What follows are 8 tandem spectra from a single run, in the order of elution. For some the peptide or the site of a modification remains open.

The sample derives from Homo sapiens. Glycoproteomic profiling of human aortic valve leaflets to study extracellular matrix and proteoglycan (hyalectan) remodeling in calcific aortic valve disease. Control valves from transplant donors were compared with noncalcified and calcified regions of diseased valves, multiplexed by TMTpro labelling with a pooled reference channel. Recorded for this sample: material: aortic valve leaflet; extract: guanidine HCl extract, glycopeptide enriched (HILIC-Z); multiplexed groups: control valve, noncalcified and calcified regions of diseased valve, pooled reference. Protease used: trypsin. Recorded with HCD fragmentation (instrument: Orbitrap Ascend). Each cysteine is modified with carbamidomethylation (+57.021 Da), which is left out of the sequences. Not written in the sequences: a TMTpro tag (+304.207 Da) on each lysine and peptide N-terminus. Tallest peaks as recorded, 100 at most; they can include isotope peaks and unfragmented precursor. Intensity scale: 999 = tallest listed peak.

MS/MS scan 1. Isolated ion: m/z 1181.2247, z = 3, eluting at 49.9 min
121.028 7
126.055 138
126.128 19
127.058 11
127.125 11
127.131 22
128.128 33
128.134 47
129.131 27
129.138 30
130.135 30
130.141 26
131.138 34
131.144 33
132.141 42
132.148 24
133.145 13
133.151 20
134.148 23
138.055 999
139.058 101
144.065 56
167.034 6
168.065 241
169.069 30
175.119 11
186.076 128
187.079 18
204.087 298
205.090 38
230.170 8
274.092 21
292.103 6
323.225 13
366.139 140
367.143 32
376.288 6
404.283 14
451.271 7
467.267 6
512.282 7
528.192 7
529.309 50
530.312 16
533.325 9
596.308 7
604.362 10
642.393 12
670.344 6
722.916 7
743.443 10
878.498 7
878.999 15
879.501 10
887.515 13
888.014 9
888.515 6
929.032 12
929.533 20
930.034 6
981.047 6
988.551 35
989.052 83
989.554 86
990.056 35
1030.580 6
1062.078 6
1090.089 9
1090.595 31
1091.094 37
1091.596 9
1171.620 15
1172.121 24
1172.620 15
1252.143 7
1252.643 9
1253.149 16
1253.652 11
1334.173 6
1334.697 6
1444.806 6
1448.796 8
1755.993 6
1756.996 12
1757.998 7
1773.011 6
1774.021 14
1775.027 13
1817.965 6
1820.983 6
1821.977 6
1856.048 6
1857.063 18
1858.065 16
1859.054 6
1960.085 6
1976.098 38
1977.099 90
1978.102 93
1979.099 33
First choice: no confident match
Neutral mass: 3540.652 Da

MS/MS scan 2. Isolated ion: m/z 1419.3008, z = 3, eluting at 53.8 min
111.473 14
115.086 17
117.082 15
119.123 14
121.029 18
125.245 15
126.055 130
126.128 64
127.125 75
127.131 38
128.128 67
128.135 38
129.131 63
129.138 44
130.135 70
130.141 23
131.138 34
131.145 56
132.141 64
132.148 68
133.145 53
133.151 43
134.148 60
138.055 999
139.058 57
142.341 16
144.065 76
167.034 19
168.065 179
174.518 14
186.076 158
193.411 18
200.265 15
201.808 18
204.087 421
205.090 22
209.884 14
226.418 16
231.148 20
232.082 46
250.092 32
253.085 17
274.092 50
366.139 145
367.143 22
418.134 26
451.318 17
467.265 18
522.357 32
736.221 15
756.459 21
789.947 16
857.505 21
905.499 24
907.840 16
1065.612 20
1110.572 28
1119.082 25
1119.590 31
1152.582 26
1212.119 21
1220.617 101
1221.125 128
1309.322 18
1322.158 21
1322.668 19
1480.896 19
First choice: VDLEDFENNTAYAK plus an N-glycan near 2019 Da; its composition is open - fairly high
Neutral mass: 4254.881 Da
What each peak is: 126.128 tag reporter; 127.125 tag reporter; 127.131 tag reporter; 128.128 tag reporter; 128.135 tag reporter; 129.131 tag reporter; 129.138 tag reporter; 130.135 tag reporter; 130.141 tag reporter; 131.138 tag reporter; 131.145 tag reporter; 132.141 tag reporter; 132.148 tag reporter; 133.145 tag reporter; 133.151 tag reporter; 134.148 tag reporter; 138.055 HexNAc fragment oxonium; 139.058 HexNAc fragment oxonium iso1; 144.065 HexNAc fragment oxonium; 168.065 HexNAc-2H2O oxonium; 186.076 HexNAc-H2O oxonium; 204.087 HexNAc oxonium; 205.090 HexNAc oxonium iso1; 274.092 NeuAc-H2O oxonium; 366.139 HexHexNAc oxonium; 367.143 HexHexNAc oxonium iso1; 451.318 y1; 522.357 y2; 756.459 y4; 857.505 y5; 1119.082 Y0^2+; 1119.590 Y0^2+ iso1; 1152.582 b7; 1220.617 Y1^2+; 1221.125 Y1^2+ iso1; 1322.158 Y2^2+; 1322.668 Y2^2+ iso1

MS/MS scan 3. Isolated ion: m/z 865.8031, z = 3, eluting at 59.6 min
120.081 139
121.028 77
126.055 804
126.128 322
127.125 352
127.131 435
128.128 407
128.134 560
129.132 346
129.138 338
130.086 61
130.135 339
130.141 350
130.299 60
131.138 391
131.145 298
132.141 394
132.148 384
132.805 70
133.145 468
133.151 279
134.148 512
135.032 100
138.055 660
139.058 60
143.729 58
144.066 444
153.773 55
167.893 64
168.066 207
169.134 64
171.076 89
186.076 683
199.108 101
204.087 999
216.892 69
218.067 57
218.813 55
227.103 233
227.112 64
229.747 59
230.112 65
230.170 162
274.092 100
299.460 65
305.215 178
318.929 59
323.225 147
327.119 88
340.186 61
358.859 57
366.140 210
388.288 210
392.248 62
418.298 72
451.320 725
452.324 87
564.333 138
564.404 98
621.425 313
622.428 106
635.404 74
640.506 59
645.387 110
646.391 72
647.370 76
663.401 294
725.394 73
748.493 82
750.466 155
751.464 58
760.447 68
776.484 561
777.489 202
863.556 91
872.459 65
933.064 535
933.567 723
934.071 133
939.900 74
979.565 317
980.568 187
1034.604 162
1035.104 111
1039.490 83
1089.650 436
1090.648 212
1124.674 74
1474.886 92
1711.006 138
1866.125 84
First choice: SATVIPEIEGIK and O-linked sugar of composition HexNAc2Hex2 (+730.264 Da), position not fixed by the fragments - fairly high
Neutral mass: 2594.387 Da
What each peak is: 126.128 tag reporter; 127.125 tag reporter; 127.131 tag reporter; 128.128 tag reporter; 128.134 tag reporter; 129.132 tag reporter; 129.138 tag reporter; 130.135 tag reporter; 130.141 tag reporter; 131.138 tag reporter; 131.145 tag reporter; 132.141 tag reporter; 132.148 tag reporter; 133.145 tag reporter; 133.151 tag reporter; 134.148 tag reporter; 138.055 HexNAc fragment oxonium; 139.058 HexNAc fragment oxonium iso1; 144.066 HexNAc fragment oxonium; 168.066 HexNAc-2H2O oxonium; 186.076 HexNAc-H2O oxonium; 199.108 internal PE-CO; 204.087 HexNAc oxonium; 227.103 internal PE; 305.215 intact tag; 340.186 internal IPE; 366.140 HexHexNAc oxonium; 392.248 b1; 451.320 y1; 452.324 y1 iso1; 564.333 b3; 564.404 y2; 621.425 y3; 622.428 y3 iso1; 635.404 a4; 645.387 b4-H2O; 646.391 b4-H2O iso1; 663.401 b4; 748.493 a5; 750.466 y4; 751.464 y4 iso1; 776.484 b5; 777.489 b5 iso1; 863.556 y5; 933.064 Y0^2+; 933.567 Y0^2+ iso1; 934.071 Y0^2+ iso2; 1034.604 Y1^2+; 1035.104 Y1^2+ iso1; 1089.650 y7; 1090.648 y7 iso1

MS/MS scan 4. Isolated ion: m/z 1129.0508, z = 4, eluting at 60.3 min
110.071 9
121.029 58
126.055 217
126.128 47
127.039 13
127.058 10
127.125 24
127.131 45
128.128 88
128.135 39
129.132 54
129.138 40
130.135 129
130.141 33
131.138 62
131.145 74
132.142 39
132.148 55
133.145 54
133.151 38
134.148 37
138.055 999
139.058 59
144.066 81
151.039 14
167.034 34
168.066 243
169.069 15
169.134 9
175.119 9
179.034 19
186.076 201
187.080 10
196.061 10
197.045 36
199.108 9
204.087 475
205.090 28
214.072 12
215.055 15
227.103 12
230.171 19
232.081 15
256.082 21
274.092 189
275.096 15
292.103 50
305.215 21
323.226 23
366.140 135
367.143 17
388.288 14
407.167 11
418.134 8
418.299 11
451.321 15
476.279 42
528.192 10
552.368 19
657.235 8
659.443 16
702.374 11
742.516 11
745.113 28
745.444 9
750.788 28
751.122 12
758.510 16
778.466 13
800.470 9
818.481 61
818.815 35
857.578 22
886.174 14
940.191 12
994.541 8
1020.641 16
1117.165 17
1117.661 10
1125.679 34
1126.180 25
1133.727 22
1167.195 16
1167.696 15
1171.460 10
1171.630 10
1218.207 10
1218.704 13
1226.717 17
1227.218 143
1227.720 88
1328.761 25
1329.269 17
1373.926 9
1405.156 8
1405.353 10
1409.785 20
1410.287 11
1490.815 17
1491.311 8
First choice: LLQVVYLHSNNITK with an N-glycan of about 2263 Da, composition not settled - fairly high
Neutral mass: 4512.174 Da
What each peak is: 126.128 tag reporter; 127.125 tag reporter; 127.131 tag reporter; 128.128 tag reporter; 128.135 tag reporter; 129.132 tag reporter; 129.138 tag reporter; 130.135 tag reporter; 130.141 tag reporter; 131.138 tag reporter; 131.145 tag reporter; 132.142 tag reporter; 132.148 tag reporter; 133.145 tag reporter; 133.151 tag reporter; 134.148 tag reporter; 138.055 HexNAc fragment oxonium; 139.058 HexNAc fragment oxonium iso1; 144.066 HexNAc fragment oxonium; 168.066 HexNAc-2H2O oxonium; 169.069 HexNAc-2H2O oxonium iso1; 186.076 HexNAc-H2O oxonium; 187.080 HexNAc-H2O oxonium iso1; 204.087 HexNAc oxonium; 205.090 HexNAc oxonium iso1; 274.092 NeuAc-H2O oxonium; 275.096 NeuAc-H2O oxonium iso1; 292.103 NeuAc oxonium; 305.215 intact tag; 366.140 HexHexNAc oxonium; 367.143 HexHexNAc oxonium iso1; 418.299 b1; 451.321 y1; 528.192 Hex2HexNAc oxonium; 552.368 y2; 659.443 b3; 750.788 Y0^3+; 751.122 Y0^3+ iso1; 758.510 b4; 818.481 Y1^3+; 818.815 Y1^3+ iso1; 857.578 b5; 886.174 Y2^3+; 940.191 Y3^3+; 1020.641 b6; 1125.679 Y0^2+; 1126.180 Y0^2+ iso1; 1133.727 b7; 1227.218 Y1^2+; 1227.720 Y1^2+ iso1; 1328.761 Y2^2+; 1329.269 Y2^2+ iso1; 1409.785 Y3^2+; 1410.287 Y3^2+ iso1; 1490.815 Y4^2+; 1491.311 Y4^2+ iso1

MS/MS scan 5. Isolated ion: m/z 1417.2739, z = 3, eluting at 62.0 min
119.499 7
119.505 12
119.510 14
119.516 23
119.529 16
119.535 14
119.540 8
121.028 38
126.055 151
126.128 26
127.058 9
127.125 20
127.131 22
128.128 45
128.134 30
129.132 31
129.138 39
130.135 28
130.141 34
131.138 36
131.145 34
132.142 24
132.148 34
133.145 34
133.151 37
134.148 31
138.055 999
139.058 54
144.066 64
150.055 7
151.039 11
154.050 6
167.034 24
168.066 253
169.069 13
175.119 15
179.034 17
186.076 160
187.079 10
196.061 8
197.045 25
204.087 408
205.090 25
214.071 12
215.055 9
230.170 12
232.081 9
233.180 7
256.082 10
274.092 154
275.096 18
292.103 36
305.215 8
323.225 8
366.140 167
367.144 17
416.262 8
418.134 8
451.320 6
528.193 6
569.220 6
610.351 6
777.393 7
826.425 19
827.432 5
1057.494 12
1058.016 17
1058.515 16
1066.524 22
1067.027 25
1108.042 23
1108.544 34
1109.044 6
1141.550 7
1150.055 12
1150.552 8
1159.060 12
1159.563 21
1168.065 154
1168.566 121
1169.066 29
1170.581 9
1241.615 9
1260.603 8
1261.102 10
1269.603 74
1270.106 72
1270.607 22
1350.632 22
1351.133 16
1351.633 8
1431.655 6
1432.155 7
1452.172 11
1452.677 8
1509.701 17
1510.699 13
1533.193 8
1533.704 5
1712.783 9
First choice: GTFTDCALAN[Glycan:HexNAc5Hex5NeuAc1]MTEQIR via the M+1 peak - fairly high
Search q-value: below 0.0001
From protein: Collagen alpha-2(VI) chain (COL6A2, P12110)
Protein's organism: Homo sapiens
Neutral mass: 4248.800 Da (M+1 peak)
What each peak is: 126.128 tag reporter; 127.125 tag reporter; 127.131 tag reporter; 128.128 tag reporter; 128.134 tag reporter; 129.132 tag reporter; 129.138 tag reporter; 130.135 tag reporter; 130.141 tag reporter; 131.138 tag reporter; 131.145 tag reporter; 132.142 tag reporter; 132.148 tag reporter; 133.145 tag reporter; 133.151 tag reporter; 134.148 tag reporter; 138.055 HexNAc fragment oxonium; 139.058 HexNAc fragment oxonium iso1; 144.066 HexNAc fragment oxonium; 168.066 HexNAc-2H2O oxonium; 169.069 HexNAc-2H2O oxonium iso1; 175.119 y1; 186.076 HexNAc-H2O oxonium; 187.079 HexNAc-H2O oxonium iso1; 204.087 HexNAc oxonium; 205.090 HexNAc oxonium iso1; 274.092 NeuAc-H2O oxonium; 275.096 NeuAc-H2O oxonium iso1; 292.103 NeuAc oxonium; 305.215 intact tag; 366.140 HexHexNAc oxonium; 367.144 HexHexNAc oxonium iso1; 826.425 b5; 827.432 b5 iso1; 1057.494 b7; 1066.524 Y0^2+; 1067.027 Y0^2+ iso1; 1168.065 Y1^2+; 1168.566 Y1^2+ iso1; 1169.066 Y1^2+ iso2; 1269.603 Y2^2+; 1270.106 Y2^2+ iso1; 1270.607 Y2^2+ iso2; 1350.632 Y3^2+; 1351.133 Y3^2+ iso1; 1351.633 Y3^2+ iso2

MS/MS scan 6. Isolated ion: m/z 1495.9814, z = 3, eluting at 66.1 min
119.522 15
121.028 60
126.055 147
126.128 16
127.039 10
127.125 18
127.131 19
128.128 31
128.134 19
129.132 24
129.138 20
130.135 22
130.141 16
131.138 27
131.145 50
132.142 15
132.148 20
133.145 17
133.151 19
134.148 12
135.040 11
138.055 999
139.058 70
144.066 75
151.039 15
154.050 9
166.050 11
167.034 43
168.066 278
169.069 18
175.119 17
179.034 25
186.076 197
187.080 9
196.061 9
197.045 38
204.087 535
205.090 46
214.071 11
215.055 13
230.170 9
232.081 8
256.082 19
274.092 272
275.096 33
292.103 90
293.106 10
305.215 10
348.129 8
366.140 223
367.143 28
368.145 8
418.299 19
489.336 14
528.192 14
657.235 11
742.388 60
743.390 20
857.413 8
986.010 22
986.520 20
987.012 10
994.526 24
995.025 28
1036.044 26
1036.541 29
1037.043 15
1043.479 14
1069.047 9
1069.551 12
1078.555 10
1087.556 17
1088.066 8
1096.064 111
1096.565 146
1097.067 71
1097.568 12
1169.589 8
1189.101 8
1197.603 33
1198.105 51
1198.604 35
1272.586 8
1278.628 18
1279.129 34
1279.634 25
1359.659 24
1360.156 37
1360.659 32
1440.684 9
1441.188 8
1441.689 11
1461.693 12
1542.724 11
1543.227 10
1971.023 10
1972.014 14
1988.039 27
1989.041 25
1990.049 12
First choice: LAN[Glycan:HexNAc4Hex5NeuAc3]LTQGEDQYYLR via the M+2 peak - fairly high
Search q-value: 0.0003
From protein: Clusterin (CLU, P10909)
Protein's organism: Homo sapiens
Neutral mass: 4484.922 Da (M+2 peak)
What each peak is: 126.128 tag reporter; 127.125 tag reporter; 127.131 tag reporter; 128.128 tag reporter; 128.134 tag reporter; 129.132 tag reporter; 129.138 tag reporter; 130.135 tag reporter; 130.141 tag reporter; 131.138 tag reporter; 131.145 tag reporter; 132.142 tag reporter; 132.148 tag reporter; 133.145 tag reporter; 133.151 tag reporter; 134.148 tag reporter; 138.055 HexNAc fragment oxonium; 139.058 HexNAc fragment oxonium iso1; 144.066 HexNAc fragment oxonium; 168.066 HexNAc-2H2O oxonium; 169.069 HexNAc-2H2O oxonium iso1; 175.119 y1; 186.076 HexNAc-H2O oxonium; 187.080 HexNAc-H2O oxonium iso1; 204.087 HexNAc oxonium; 205.090 HexNAc oxonium iso1; 274.092 NeuAc-H2O oxonium; 275.096 NeuAc-H2O oxonium iso1; 292.103 NeuAc oxonium; 293.106 NeuAc oxonium iso1; 305.215 intact tag; 366.140 HexHexNAc oxonium; 367.143 HexHexNAc oxonium iso1; 368.145 HexHexNAc oxonium iso2; 418.299 b1; 489.336 b2; 528.192 Hex2HexNAc oxonium; 657.235 HexHexNAcNeuAc oxonium; 742.388 y5; 743.390 y5 iso1; 994.526 Y0^2+; 995.025 Y0^2+ iso1; 1043.479 y8; 1096.064 Y1^2+; 1096.565 Y1^2+ iso1; 1097.067 Y1^2+ iso2; 1097.568 Y1^2+ iso3; 1197.603 Y2^2+; 1198.105 Y2^2+ iso1; 1198.604 Y2^2+ iso2; 1278.628 Y3^2+; 1279.129 Y3^2+ iso1; 1279.634 Y3^2+ iso2; 1359.659 Y4^2+; 1360.156 Y4^2+ iso1; 1360.659 Y4^2+ iso2; 1988.039 Y0; 1989.041 Y0 iso1; 1990.049 Y0 iso2

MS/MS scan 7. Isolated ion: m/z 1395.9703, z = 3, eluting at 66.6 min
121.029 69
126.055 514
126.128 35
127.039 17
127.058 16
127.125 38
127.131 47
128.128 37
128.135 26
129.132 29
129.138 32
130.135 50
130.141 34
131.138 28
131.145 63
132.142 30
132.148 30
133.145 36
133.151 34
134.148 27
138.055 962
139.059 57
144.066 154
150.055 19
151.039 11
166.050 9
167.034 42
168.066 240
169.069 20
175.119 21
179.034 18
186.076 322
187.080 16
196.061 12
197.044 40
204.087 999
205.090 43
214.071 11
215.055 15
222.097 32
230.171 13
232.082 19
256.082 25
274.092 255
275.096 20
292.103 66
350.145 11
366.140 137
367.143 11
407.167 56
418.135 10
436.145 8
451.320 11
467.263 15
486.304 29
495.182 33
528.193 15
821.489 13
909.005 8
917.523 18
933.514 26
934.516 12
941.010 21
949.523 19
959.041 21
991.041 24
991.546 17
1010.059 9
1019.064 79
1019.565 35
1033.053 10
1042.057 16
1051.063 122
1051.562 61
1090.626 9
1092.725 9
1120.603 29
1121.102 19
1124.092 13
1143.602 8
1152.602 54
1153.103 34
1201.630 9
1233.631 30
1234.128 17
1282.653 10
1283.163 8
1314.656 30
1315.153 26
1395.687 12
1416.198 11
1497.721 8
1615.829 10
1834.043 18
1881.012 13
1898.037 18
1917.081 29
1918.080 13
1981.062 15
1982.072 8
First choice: M[Oxidation]IENGSLSFLPTLR, glycosylated (about 2288 Da of glycan, composition uncertain) - fairly high
Neutral mass: 4184.889 Da
What each peak is: 126.128 tag reporter; 127.125 tag reporter; 127.131 tag reporter; 128.128 tag reporter; 128.135 tag reporter; 129.132 tag reporter; 129.138 tag reporter; 130.135 tag reporter; 130.141 tag reporter; 131.138 tag reporter; 131.145 tag reporter; 132.142 tag reporter; 132.148 tag reporter; 133.145 tag reporter; 133.151 tag reporter; 134.148 tag reporter; 138.055 HexNAc fragment oxonium; 139.059 HexNAc fragment oxonium iso1; 144.066 HexNAc fragment oxonium; 168.066 HexNAc-2H2O oxonium; 169.069 HexNAc-2H2O oxonium iso1; 175.119 y1; 186.076 HexNAc-H2O oxonium; 187.080 HexNAc-H2O oxonium iso1; 204.087 HexNAc oxonium; 205.090 HexNAc oxonium iso1; 274.092 NeuAc-H2O oxonium; 275.096 NeuAc-H2O oxonium iso1; 292.103 NeuAc oxonium; 366.140 HexHexNAc oxonium; 367.143 HexHexNAc oxonium iso1; 486.304 y4; 528.193 Hex2HexNAc oxonium; 949.523 Y0^2+; 1051.063 Y1^2+; 1051.562 Y1^2+ iso1; 1124.092 Y1+Fuc^2+; 1152.602 b8; 1233.631 Y3^2+; 1234.128 Y3^2+ iso1; 1314.656 Y4^2+; 1315.153 Y4^2+ iso1; 1898.037 Y0

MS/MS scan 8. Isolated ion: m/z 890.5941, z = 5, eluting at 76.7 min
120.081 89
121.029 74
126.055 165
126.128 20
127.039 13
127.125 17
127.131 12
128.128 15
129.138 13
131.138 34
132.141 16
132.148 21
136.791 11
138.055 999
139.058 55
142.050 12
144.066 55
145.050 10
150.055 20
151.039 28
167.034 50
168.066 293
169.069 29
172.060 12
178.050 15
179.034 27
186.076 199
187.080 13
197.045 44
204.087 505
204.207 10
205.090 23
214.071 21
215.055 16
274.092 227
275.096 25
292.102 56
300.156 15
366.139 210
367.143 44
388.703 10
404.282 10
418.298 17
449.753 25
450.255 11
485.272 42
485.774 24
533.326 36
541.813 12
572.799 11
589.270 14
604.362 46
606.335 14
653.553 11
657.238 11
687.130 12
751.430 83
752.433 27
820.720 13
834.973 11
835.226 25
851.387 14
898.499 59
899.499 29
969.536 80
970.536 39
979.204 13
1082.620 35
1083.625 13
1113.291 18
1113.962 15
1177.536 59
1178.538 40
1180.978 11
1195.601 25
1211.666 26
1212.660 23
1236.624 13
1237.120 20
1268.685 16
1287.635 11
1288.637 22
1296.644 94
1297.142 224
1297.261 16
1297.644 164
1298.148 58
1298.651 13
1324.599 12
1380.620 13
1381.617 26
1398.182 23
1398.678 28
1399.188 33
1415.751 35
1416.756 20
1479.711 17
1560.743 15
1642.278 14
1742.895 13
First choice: LDAFFALEGFPTEPNSSSR carrying about 2060 Da of N-glycan of unsettled composition - fairly high
Neutral mass: 4447.934 Da
What each peak is: 120.081 imm. F; 126.128 tag reporter; 127.125 tag reporter; 127.131 tag reporter; 128.128 tag reporter; 129.138 tag reporter; 131.138 tag reporter; 132.141 tag reporter; 132.148 tag reporter; 138.055 HexNAc fragment oxonium; 139.058 HexNAc fragment oxonium iso1; 144.066 HexNAc fragment oxonium; 168.066 HexNAc-2H2O oxonium; 169.069 HexNAc-2H2O oxonium iso1; 186.076 HexNAc-H2O oxonium; 187.080 HexNAc-H2O oxonium iso1; 204.087 HexNAc oxonium; 205.090 HexNAc oxonium iso1; 274.092 NeuAc-H2O oxonium; 275.096 NeuAc-H2O oxonium iso1; 292.102 NeuAc oxonium; 300.156 internal LEG; 366.139 HexHexNAc oxonium; 367.143 HexHexNAc oxonium iso1; 418.298 b1; 533.326 b2; 604.362 b3; 657.238 HexHexNAcNeuAc oxonium; 751.430 b4; 752.433 b4 iso1; 898.499 b5; 899.499 b5 iso1; 969.536 b6; 970.536 b6 iso1; 1082.620 b7; 1083.625 b7 iso1; 1211.666 b8; 1212.660 b8 iso1; 1268.685 b9; 1296.644 Y1^2+; 1297.142 Y1^2+ iso1; 1297.644 Y1^2+ iso2; 1298.148 Y1^2+ iso3; 1398.182 Y2^2+; 1398.678 Y2^2+ iso1; 1399.188 Y2^2+ iso2; 1415.751 b10; 1416.756 b10 iso1; 1742.895 b13